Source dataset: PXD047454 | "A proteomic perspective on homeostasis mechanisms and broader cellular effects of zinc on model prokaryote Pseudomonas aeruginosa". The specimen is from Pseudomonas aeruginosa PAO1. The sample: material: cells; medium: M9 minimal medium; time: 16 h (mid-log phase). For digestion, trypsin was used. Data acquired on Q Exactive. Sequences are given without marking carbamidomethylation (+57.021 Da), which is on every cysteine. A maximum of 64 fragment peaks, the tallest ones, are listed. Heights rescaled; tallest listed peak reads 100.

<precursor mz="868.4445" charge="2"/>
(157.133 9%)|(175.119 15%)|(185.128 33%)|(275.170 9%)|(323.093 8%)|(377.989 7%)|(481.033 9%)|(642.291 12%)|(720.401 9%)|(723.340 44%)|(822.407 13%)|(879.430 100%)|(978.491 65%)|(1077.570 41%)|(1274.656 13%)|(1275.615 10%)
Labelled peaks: 175.12 y1+ | 723.34 y6+ | 822.41 y7+ | 879.43 y8+ | 978.49 y9+ | 1077.57 y10+ | 185.13 b2+ | 642.29 b6-NH3+ | 157.13 a2+
Candidates:
#1 ALVNNM[Oxidation]VVGVSQGFER - 90%
Molecular formula: C74H122N22O24S
Bond coverage: 7 of 15
Source protein: Large ribosomal subunit protein uL6 (rplF, Q9HWF0)
Residues whose order the peaks leave open: A1-L2, V3-M6, S11-E15